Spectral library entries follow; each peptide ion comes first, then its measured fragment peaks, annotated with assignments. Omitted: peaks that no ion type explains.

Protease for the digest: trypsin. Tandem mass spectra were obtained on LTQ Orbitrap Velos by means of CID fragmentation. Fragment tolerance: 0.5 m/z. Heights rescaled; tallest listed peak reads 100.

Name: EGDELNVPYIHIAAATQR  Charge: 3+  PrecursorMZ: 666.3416
413.09	5	b4-H2O
434.45	3	y8(2+)
526.23	5	b5-H2O
527.29	1	b5-H2O isotope
544.29	3	b5
546.29	4	y5
547.36	2	y5 isotope
572.57	2	y10(2+)
617.38	6	y6
618.52	1	y6 isotope
621.05	100	y11(2+)
634.54	9	b11(2+)
640.36	4	b6-H2O
727.62	39	y13(2+)
730.52	3	y7
739.35	20	b7-H2O
740.34	10	b7-H2O isotope
757.30	5	b7
758.46	1	b7 isotope
784.17	15	y14(2+)
848.71	3	y15(2+)
867.53	3	y8
906.29	2	y16(2+)
Confidence: 99%

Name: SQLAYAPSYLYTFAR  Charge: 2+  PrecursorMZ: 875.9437
329.16	3	b3
382.12	3	b4-H2O
400.15	5	b4
494.39	3	y4
545.23	6	b5-H2O
563.29	9	b5
564.36	2	b5 isotope
606.39	2	a6
616.36	10	b6-H2O
634.33	23	b6
635.29	5	b6 isotope
657.32	5	y5
770.56	4	y6
981.55	2	b9
1094.53	2	b10
1099.64	2	y9-H2O
1117.65	100	y9
1118.66	52	y9 isotope
1188.66	48	y10
1189.66	25	y10 isotope
1257.66	3	b11
1258.67	2	b11 isotope
1351.75	23	y11
1352.78	14	y11 isotope
1422.87	8	y12
1423.89	5	y12 isotope
1535.91	3	y13
1536.90	3	y13 isotope
Confidence: 99%

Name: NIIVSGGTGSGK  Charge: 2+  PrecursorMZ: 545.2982
200.07	21	a2
228.07	19	b2
291.12	2	y3
341.20	29	b3
431.77	4	y10(2+)
440.26	17	b4
441.38	1	b4 isotope
449.10	2	y5
506.27	5	y6
509.30	6	b5-H2O
527.31	32	b5
528.28	4	b5 isotope
536.17	17	precursor-H2O(2+)
563.26	18	y7
564.24	1	y7 isotope
650.34	40	y8
651.35	3	y8 isotope
742.53	2	b8
749.39	66	y9
750.48	7	y9 isotope
844.48	3	y10-H2O
862.46	100	y10
863.48	16	y10 isotope
886.52	2	b10
Confidence: 99%

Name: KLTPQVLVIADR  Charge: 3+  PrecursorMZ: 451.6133
175.13	22	y1
237.61	17	y4(2+)
287.17	18	y5(2+)
290.18	16	y2
334.18	16	b6(2+)
343.75	16	y6(2+)
361.09	45	y3
390.78	91	b7(2+)
393.22	22	y7(2+)
423.28	12	b4-NH3
440.30	100	b4 or b8(2+)
474.28	88	y4
496.91	52	b9(2+) or y9-H2O(2+)
532.40	33	b10(2+)
568.38	11	b5
573.35	77	y5
667.46	44	b6
686.57	13	y6
780.57	24	b7
879.61	17	b8
Confidence: 99%